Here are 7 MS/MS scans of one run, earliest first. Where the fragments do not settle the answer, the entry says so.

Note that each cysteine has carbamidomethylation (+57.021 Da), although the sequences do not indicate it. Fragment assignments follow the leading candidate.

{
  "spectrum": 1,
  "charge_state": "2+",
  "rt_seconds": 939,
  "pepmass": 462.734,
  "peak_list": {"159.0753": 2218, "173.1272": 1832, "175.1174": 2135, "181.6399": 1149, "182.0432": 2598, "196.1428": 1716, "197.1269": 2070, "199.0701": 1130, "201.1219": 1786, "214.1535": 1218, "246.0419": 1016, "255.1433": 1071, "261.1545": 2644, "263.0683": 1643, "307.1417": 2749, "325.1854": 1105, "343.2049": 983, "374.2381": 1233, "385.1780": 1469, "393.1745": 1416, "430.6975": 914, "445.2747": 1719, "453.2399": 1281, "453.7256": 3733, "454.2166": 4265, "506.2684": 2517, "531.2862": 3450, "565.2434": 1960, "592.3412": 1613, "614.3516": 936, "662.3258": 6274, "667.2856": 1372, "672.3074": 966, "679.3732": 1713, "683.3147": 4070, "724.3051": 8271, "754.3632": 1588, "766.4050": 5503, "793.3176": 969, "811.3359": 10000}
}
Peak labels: a2 (214.1535), y2 (307.1417), b3-H2O (325.1854), b4-H2O (453.2399), prec-H2O^2 (453.7256), y3 (454.2166), y4-NH3 (565.2434), y5 (683.3147)
Rank 1: QLTQFCK
Confidence in the match: 0.65

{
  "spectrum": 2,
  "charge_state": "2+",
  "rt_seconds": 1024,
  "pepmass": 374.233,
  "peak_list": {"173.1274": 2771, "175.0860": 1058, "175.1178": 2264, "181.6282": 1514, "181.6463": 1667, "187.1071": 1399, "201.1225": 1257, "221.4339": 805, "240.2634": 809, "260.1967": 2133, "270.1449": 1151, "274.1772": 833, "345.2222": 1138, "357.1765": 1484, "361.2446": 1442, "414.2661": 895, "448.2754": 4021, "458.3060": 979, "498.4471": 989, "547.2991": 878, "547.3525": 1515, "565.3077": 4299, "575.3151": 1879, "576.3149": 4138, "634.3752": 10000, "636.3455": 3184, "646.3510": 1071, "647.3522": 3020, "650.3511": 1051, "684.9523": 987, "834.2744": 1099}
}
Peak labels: a2 (173.1274), b2 (201.1225), y2 (260.1967), y5^2 (274.1772), y3 (361.2446), y4 (448.2754), y6 (634.3752)
Rank 1: ISVSTIK
Confidence in the match: 0.45
Could also be: ISVSTLK (0.45)
Likely interfering peptide: LAGYIGR/2 at m/z 375.22, with y1 (175.1178), y3 (345.2222), y5 (565.3077), b6 (575.3151), y6 (636.3455)

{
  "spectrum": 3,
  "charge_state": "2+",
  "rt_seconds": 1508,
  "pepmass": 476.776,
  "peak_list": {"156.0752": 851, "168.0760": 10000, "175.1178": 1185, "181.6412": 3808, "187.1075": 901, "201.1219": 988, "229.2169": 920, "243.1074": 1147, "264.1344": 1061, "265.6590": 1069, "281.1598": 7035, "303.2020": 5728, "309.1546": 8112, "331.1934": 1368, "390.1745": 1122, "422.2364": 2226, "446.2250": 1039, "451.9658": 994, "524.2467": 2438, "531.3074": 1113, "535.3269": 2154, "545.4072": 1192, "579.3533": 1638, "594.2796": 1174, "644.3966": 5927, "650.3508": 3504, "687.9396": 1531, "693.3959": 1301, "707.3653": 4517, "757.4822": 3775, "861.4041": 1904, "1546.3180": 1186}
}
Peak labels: none made
Rank 1: no peptide assigned

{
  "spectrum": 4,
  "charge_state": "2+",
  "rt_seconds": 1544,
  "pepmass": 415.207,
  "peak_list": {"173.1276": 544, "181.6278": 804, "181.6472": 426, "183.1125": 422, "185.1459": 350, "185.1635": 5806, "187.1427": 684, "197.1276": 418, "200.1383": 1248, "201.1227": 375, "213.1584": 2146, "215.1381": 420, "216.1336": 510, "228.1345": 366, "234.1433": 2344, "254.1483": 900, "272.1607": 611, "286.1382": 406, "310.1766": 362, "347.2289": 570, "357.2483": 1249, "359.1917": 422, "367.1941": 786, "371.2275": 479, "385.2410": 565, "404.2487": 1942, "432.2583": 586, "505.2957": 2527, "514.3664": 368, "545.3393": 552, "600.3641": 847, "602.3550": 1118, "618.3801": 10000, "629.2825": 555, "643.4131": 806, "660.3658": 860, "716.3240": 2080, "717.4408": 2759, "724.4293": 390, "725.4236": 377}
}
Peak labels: a2 (173.1276), b2-H2O (183.1125), b2 (201.1227), y2 (310.1766), y3 (367.1941), y5 (629.2825), y6 (716.3240)
Rank 1: ISFDGYK
Confidence in the match: 0.50

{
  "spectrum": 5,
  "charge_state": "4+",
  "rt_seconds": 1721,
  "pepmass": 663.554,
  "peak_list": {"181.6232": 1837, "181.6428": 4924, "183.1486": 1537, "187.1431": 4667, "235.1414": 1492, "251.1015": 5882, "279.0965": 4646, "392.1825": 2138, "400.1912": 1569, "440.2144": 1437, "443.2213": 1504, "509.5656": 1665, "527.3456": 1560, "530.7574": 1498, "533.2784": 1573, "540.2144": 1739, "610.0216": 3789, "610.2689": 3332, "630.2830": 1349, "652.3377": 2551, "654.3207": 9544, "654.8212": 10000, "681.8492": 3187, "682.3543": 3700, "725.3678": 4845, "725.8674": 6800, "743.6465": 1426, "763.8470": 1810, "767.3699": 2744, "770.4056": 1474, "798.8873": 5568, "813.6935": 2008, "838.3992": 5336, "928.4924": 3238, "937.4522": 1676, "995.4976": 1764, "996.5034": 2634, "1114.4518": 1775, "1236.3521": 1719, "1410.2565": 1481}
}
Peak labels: none made
Rank 1: no peptide assigned

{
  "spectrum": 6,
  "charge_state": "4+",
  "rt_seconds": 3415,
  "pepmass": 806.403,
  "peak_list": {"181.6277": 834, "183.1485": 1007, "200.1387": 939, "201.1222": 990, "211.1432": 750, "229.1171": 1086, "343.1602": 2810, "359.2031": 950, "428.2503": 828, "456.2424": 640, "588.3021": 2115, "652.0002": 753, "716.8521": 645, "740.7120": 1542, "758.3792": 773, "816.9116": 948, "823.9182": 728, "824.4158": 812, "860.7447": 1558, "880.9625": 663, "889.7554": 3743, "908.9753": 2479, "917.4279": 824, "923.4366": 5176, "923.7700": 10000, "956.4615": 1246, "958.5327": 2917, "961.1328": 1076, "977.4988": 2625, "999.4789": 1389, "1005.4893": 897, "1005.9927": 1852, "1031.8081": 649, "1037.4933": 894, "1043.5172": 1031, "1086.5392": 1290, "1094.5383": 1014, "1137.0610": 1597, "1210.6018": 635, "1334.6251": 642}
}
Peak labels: none made
Rank 1: no peptide assigned

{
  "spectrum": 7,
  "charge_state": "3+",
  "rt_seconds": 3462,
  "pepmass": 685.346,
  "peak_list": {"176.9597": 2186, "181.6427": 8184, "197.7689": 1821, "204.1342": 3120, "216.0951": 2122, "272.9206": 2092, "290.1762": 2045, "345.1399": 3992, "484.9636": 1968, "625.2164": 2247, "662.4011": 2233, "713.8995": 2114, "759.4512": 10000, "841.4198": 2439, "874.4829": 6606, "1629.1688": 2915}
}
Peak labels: y5 (662.4011), y6 (759.4512), y7 (874.4829)
Rank 1: IEQNNEQNPIDPFNIIR
Confidence in the match: 0.60

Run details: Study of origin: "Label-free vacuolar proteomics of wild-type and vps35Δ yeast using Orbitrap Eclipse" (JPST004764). The sample was taken from Saccharomyces cerevisiae. Vacuole isolation from stationary-phase cells; digestion with the Preomics iST kit; label-free DDA on an Orbitrap Eclipse with FAIMS (-45/-65 V); Proteome Discoverer search against UniProt yeast, 1% FDR. Recorded for this sample: strain: BY4741; material: isolated vacuoles; genotype: vps35 deletion; time: stationary phase. Enzymatic digestion was performed using trypsin. Acquired on Orbitrap Eclipse with HCD.